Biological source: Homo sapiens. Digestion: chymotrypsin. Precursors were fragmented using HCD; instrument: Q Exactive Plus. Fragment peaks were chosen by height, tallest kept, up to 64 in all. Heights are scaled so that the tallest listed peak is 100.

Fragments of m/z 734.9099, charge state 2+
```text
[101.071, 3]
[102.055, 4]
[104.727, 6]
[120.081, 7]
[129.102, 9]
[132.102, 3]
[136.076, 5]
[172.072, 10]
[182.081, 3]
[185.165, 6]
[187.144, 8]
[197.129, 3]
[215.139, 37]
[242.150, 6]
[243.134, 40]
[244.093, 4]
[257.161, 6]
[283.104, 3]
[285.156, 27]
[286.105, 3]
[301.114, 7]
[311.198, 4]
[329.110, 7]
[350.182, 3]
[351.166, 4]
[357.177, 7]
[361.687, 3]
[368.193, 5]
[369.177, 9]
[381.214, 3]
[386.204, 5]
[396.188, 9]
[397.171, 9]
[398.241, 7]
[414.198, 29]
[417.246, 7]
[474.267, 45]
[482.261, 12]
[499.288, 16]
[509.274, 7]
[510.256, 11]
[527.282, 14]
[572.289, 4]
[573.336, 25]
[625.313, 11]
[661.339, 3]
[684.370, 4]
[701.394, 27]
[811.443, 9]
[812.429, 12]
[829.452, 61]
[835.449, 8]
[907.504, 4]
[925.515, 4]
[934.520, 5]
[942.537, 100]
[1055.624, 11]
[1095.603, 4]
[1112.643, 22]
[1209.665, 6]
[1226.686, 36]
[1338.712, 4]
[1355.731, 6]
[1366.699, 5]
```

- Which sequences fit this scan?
  1. IENGIIQQVGREL, 99%

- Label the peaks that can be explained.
  101.071 (imm(Q)); 102.055 (imm(E)); 132.102 (y1); 172.072 (int NG); 215.139 (a2); 242.150 (int IQ); 243.134 (b2); 244.093 (int EN); 283.104 (int ENG-H2O); 285.156 (int NGI); 301.114 (int ENG); 357.177 (b3); 386.204 (a4); 396.188 (b4-H2O); 397.171 (b4-NH3); 398.241 (int NGII); 414.198 (b4); 417.246 (y3); 474.267 (y4); 499.288 (a5); 509.274 (b5-H2O); 510.256 (b5-NH3); 527.282 (b5); 573.336 (y5); 684.370 (y6-NH3); 701.394 (y6); 811.443 (y7-H2O); 812.429 (y7-NH3); 829.452 (y7); 925.515 (y8-NH3); 942.537 (y8); 1055.624 (y9); 1112.643 (y10); 1209.665 (y11-NH3); 1226.686 (y11); 1338.712 (y12-NH3); 1355.731 (y12)

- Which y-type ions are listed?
  y1, y3, y4, y5, y6, y7, y8, y9, y10, y11 and y12.

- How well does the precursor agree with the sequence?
  The m/z calculates to 734.9095, so the error is +0.5 ppm.